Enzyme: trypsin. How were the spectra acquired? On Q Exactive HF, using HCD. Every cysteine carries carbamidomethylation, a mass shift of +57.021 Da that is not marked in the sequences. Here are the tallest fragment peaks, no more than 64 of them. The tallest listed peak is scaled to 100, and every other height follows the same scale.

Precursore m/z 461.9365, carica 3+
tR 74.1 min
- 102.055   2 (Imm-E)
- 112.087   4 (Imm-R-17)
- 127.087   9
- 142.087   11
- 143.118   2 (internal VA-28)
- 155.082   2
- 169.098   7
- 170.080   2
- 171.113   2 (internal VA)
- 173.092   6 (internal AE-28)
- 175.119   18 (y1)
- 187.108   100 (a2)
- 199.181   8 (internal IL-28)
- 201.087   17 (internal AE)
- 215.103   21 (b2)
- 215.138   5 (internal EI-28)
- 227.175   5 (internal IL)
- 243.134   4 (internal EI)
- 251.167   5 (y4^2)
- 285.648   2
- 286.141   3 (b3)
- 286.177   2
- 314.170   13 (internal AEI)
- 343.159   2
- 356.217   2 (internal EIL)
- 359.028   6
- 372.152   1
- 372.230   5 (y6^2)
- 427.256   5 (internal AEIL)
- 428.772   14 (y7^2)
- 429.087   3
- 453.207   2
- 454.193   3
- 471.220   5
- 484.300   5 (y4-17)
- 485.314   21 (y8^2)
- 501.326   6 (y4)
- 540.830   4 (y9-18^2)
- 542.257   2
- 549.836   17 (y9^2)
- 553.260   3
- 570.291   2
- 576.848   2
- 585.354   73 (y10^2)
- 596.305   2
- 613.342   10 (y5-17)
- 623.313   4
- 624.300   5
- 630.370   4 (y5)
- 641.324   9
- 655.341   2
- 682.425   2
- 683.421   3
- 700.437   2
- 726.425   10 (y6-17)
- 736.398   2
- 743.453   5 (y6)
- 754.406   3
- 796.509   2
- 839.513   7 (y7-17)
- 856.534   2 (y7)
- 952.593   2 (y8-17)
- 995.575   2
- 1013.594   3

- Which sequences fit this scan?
  1. DVAEILLEGLRR (prob. 0.99)

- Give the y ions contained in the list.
  y1, y4, y5, y6, y7, y8, y9 and y10.